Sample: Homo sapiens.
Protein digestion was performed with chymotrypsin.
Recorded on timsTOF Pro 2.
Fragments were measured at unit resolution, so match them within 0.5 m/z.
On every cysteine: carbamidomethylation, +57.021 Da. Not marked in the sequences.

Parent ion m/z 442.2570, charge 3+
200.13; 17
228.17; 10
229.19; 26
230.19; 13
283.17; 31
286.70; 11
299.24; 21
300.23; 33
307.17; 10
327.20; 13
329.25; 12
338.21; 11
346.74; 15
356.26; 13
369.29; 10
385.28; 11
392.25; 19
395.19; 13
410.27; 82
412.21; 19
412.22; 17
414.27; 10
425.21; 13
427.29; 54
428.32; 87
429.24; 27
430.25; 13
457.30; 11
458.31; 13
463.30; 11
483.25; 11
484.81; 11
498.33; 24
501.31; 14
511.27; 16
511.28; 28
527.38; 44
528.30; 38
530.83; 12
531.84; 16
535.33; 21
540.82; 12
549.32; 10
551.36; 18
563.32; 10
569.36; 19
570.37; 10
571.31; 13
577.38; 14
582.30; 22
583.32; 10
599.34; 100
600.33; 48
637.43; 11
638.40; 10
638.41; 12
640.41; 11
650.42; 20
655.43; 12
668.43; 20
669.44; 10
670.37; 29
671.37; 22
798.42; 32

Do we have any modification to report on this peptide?
No, there is none to report.

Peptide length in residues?
13 amino acid residues.

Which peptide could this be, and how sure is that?
NGKEVAAQVKAPL
Confidence: confident, 99%

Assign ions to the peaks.
y2 = 229.19; y4 = 428.32; y5 = 527.38; y6 = 655.43; y11^2+ = 577.38; b6 = 599.34; b7 = 670.37; b8 = 798.42; y4-18 = 410.27; b4-17 = 412.21; b5-17 = 511.28; b3-17 or y3-17 = 283.17; y3 or b3 = 300.23; b6 iso1 = 600.33

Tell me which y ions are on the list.
y2, y4, y5, y6 and y11.

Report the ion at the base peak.
The ion at m/z 599.34 is b6, corresponding to the first 6 residues (NGKEVA), charge 1+.

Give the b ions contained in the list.
b6, b7 and b8.